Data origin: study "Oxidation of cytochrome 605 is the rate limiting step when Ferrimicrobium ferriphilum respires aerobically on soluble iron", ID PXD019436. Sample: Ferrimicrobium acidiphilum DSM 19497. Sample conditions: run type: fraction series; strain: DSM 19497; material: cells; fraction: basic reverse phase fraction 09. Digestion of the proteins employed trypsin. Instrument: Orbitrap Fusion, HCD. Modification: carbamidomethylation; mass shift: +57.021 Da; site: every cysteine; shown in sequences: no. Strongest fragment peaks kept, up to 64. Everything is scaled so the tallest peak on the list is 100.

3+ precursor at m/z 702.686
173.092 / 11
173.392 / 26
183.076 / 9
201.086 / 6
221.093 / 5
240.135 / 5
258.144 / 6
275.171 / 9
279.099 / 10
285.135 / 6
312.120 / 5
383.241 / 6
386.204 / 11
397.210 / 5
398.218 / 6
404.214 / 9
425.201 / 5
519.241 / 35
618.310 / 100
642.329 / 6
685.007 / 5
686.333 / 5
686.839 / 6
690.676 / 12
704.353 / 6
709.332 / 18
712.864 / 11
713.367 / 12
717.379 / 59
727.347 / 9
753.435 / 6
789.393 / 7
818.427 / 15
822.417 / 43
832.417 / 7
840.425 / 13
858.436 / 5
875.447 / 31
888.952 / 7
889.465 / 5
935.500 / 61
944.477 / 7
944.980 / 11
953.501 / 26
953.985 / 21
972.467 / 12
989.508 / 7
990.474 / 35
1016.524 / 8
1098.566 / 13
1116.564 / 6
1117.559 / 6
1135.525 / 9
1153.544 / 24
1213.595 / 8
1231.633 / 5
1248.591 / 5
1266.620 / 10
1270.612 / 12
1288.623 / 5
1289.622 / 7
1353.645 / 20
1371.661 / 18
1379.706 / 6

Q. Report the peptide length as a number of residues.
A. Peptide length = 18 residues.

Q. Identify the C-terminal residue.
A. K, that is, lysine.

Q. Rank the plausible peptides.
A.
  EAQ(deam)LFHILYDGTVVDEQK (very strong, 99%)

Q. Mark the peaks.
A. 618.310 = y(5) | 935.500 = b(8)-H2O | 717.379 = y(6) | 822.417 = b(7)-H2O | 990.474 = y(9) | 519.241 = y(4) | 875.447 = y(8) | 953.501 = b(8) | 1153.544 = y(10) | 1371.661 = b(12)-H2O | 709.332 = b(6)-H2O | 818.427 = y(7) | 1098.566 = b(9)-H2O | 840.425 = b(7) | 972.467 = y(9)-H2O | 1270.612 = b(11)-H2O | 944.980 = y(16)-NH3^2 | 173.092 = a(2) | 386.204 = y(3)-H2O | 1266.620 = y(11) | 279.099 = int(YD) | 1135.525 = y(10)-H2O | 275.171 = y(2) | 727.347 = b(6) | 183.076 = b(2)-H2O | 404.214 = y(3) | 1213.595 = b(10)-H2O | 832.417 = y(14)^2 | 1289.622 = b(11) iso1 | 944.477 = y(16)-H2O^2 | 888.952 = y(15)^2 | 1117.559 = b(9) iso1 | 258.144 = y(2)-NH3 | 201.086 = b(2) | 285.135 = int(FH) | 398.218 = int(LFH) | 686.839 = b(12)-H2O^2 iso1 | 1379.706 = y(12) | 1116.564 = b(9) | 686.333 = b(12)-H2O^2 | 312.120 = b(3)-H2O | 425.201 = b(4)-H2O | 1288.623 = b(11)

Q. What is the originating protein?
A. Proteasome subunit alpha 2 (prcA2, A0A0D8FY35), residues 133 to 150.

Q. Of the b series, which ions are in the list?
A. b2, b6, b7, b8, b9 and b11.